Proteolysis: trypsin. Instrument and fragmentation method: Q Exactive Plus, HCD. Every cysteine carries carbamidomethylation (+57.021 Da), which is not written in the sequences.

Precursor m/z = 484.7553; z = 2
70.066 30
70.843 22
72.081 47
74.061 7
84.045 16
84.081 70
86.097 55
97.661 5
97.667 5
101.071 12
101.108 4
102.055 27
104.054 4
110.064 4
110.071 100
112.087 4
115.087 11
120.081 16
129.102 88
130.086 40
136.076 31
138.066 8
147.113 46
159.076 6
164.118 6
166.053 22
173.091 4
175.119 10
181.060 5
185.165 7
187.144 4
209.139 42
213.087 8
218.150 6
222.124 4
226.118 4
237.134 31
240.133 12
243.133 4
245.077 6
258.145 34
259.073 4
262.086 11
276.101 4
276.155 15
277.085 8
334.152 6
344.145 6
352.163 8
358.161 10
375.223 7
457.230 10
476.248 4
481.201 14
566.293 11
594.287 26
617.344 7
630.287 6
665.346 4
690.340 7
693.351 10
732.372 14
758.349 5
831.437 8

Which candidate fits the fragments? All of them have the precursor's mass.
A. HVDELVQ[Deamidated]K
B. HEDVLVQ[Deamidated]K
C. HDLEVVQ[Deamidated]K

The peptide is HVDELVQ[Deamidated]K (A). The counts of b and y ions that match are 11 for A, 7 for B and 6 for C.

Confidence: 99%
Fragment assignments:
72.081: imm. V
84.045: imm. E-H2O
84.081: imm. K-NH3
86.097: imm. L/I
101.108: imm. K
102.055: imm. E
110.071: imm. H
129.102: y1-H2O
130.086: y1-NH3
147.113: y1
209.139: a2
237.134: b2
243.133: int(EL)
245.077: int(DE)
258.145: y2-H2O
276.155: y2
334.152: b3-H2O
344.145: int(VDE)
352.163: b3
358.161: int(DEL)
375.223: y3
457.230: int(VDEL)
476.248: precursor-NH3²⁺
481.201: b4
566.293: a5
594.287: b5
617.344: y5
693.351: b6
732.372: y6
831.437: y7